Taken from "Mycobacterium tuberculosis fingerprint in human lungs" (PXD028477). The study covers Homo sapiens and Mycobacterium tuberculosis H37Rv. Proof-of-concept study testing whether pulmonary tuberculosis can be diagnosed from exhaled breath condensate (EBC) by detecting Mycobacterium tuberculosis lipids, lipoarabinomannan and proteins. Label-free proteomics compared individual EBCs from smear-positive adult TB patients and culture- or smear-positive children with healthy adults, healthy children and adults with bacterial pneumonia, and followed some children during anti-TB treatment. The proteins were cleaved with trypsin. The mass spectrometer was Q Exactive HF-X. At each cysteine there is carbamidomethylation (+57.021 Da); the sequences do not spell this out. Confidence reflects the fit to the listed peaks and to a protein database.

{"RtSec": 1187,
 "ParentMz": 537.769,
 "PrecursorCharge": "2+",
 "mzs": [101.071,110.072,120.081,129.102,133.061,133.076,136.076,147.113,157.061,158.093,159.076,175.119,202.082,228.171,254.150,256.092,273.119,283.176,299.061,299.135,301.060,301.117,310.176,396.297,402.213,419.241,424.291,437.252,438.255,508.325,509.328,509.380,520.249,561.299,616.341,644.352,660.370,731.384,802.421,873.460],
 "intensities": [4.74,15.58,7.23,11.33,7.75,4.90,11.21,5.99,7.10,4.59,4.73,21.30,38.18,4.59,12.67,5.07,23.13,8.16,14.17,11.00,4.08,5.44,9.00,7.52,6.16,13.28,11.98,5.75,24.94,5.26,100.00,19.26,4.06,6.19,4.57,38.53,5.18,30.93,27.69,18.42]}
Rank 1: SNAASPQPFR, almost certain
Mods: none
Chemical formula: C46H71N15O15
Theoretical neutral mass: 1073.5254 Da
Intensity explained: 43%
Backbone bonds with an ion: 6 of 9
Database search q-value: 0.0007
Order not fixed by the main ion series: S1-N2, P6-Q7, P8-F9
Fragment annotation: 175.119 is y1 | 419.241 is y3 | 644.352 is y5 | 731.384 is y6 | 802.421 is y7 | 873.460 is y8 | 202.082 is b2 | 273.119 is b3 | 158.093 is y1-NH3 | 402.213 is y3-NH3 | 256.092 is b3-NH3 | 159.076 is AS internal | 101.071 is imm Q | 120.081 is imm F